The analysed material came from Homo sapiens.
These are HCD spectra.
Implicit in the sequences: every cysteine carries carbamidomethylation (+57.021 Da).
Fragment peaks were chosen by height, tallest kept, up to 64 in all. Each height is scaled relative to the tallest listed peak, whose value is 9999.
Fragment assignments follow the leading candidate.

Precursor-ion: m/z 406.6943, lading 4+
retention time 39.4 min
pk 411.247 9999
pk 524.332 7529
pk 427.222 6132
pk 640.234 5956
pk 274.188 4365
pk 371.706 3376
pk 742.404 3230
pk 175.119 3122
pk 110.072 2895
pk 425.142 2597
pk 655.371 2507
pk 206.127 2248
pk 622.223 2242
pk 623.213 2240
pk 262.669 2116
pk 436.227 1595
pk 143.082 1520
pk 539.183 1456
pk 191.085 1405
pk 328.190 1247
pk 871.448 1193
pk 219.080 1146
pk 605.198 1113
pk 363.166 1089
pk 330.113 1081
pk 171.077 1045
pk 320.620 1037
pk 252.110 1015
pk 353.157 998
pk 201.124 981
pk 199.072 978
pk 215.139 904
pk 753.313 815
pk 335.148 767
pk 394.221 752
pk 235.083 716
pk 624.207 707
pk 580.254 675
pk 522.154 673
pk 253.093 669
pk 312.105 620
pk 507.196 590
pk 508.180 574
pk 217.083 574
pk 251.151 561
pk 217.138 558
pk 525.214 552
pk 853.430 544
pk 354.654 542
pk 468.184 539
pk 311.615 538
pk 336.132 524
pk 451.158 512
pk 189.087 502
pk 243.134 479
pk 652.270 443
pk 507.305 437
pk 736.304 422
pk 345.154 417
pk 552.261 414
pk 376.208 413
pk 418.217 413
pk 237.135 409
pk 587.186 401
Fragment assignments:
110.07 → Imm-H
175.12 → y1
189.09 → ES-CO internal
191.09 → SM-CO internal
199.07 → b2-NH3
206.13 → y3 2+
215.14 → IE-CO internal
217.08 → ES internal
219.08 → SM internal
237.14 → HV internal
243.13 → IE internal
251.15 → LH internal
252.11 → NH internal
253.09 → HD internal
262.67 → y4 2+
274.19 → y2
311.62 → b6-H2O 2+
312.11 → b6-NH3 2+
320.62 → b6 2+
328.19 → y5 2+
335.15 → b3-H2O
336.13 → b3-NH3
353.16 → b3
371.71 → y6 2+
394.22 → y3-NH3
411.25 → y3
425.14 → HDGD internal
427.22 → y7-H2O 2+
436.23 → y7 2+
451.16 → b4-NH3
468.18 → b4
507.20 → b5-H2O
507.31 → y4-NH3
508.18 → b5-NH3
524.33 → y4
622.22 → b6-H2O
623.21 → b6-NH3
640.23 → b6
655.37 → y5
742.40 → y6
753.31 → b7
853.43 → y7-H2O
871.45 → y7
Candidate sequences:
1. TNHDGDIESMLHVR [99%]
Elemental formula: C66H106N22O24S | Matched intensity: 84% | Bond coverage: 10 of 13 | Protein: Raftlin-2 (RFTN2, Q52LD8) | Residues: 174-187 | Species: Homo sapiens